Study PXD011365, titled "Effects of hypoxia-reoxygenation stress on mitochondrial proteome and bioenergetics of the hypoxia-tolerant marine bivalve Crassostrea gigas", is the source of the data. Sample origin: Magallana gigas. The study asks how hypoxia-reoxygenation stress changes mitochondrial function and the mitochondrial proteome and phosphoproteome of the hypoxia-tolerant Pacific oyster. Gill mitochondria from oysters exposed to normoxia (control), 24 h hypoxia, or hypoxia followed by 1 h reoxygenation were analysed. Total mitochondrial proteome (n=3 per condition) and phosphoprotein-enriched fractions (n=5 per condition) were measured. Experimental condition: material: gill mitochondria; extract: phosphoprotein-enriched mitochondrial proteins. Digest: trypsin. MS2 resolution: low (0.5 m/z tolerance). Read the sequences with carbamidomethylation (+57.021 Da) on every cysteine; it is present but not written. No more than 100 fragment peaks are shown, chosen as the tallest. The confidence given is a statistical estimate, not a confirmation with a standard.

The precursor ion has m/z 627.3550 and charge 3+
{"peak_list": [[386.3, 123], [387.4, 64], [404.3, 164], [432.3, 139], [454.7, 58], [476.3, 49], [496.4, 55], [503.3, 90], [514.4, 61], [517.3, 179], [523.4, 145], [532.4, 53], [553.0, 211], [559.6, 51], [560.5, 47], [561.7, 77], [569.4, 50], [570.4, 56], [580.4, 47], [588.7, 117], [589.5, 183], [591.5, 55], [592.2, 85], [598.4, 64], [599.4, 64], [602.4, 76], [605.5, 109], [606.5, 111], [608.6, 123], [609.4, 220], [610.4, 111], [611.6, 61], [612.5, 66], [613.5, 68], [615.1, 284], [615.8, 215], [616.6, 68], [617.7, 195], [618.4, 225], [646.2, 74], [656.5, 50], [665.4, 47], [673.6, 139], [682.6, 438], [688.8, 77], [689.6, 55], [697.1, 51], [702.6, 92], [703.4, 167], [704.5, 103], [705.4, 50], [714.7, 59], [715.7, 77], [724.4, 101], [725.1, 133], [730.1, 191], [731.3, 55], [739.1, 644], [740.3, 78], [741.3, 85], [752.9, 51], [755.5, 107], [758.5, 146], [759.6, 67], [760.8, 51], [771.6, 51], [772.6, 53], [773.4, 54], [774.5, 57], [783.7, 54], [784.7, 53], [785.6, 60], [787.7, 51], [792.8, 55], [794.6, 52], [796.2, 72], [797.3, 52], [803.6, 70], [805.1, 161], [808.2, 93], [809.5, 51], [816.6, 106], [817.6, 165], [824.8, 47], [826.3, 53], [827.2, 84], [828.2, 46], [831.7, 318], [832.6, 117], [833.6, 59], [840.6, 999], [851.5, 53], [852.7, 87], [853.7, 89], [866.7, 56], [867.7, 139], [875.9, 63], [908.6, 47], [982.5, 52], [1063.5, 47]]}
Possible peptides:
1. SLAESVHLATLQLLEQK, confident
Calculated mass: 1879.0415 Da
Matched intensity: 35%
Bond coverage: 8 of 16
Precursor neutral mass: 1879.043 Da
Fragment assignments: 386.3 y3-H2O, 404.3 y3, 517.3 y4, 553.0 b11-H2O++, 673.6 b13-H2O++, 682.6 b13++, 724.4 b7, 739.1 b14++, 758.5 y6, 759.6 y6 isotope, 805.1 y14++, 831.7 y15-H2O++, 840.6 y15++, 867.7 b16++, 908.6 b9